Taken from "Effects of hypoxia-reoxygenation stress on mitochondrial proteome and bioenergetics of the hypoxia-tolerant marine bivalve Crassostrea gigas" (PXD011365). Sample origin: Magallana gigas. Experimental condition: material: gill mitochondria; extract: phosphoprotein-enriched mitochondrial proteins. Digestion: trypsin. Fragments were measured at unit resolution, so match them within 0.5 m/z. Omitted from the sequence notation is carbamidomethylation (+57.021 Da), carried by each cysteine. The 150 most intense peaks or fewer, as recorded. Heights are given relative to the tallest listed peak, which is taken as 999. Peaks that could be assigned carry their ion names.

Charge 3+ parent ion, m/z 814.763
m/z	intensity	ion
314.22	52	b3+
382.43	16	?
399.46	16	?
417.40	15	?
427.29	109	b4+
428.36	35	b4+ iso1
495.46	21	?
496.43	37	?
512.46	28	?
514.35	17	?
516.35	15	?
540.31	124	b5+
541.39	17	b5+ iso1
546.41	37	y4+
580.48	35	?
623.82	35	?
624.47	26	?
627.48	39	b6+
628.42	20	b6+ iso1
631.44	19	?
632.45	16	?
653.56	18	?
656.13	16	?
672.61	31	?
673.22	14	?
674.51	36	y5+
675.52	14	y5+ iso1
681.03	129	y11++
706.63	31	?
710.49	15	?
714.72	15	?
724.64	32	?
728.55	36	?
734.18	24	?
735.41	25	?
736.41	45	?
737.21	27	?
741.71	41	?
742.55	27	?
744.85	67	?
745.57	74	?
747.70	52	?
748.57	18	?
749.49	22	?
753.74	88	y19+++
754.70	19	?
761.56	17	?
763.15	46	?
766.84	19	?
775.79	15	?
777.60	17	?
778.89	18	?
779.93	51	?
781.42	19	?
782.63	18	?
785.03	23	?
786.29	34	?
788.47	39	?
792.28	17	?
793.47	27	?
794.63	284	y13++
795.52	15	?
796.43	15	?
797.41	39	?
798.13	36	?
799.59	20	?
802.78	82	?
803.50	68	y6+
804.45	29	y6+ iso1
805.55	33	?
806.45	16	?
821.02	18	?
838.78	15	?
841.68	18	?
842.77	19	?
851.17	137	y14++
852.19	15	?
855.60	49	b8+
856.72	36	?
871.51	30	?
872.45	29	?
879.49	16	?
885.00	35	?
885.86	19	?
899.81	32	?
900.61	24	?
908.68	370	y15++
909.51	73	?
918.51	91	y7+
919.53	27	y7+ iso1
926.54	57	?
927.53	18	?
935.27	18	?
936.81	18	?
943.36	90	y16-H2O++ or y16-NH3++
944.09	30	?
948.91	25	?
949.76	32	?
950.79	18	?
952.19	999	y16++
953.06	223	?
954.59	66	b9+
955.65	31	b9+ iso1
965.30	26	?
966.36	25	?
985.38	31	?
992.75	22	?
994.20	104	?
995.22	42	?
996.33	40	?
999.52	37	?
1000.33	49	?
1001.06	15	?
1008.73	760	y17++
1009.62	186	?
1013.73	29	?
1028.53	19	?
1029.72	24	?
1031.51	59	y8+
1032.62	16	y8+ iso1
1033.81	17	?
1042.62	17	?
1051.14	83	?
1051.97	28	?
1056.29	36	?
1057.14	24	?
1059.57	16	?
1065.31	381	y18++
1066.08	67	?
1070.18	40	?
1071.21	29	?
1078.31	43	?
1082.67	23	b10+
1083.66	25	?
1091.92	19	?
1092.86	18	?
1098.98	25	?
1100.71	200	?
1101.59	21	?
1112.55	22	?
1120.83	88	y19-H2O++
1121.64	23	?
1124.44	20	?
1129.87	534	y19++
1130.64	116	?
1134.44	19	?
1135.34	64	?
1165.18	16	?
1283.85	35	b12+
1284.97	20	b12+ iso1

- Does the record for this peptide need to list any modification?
  The answer is no.

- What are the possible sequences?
  AIEILSDIVQNSKLDEQEIER
ID confidence: firm
Runners-up: none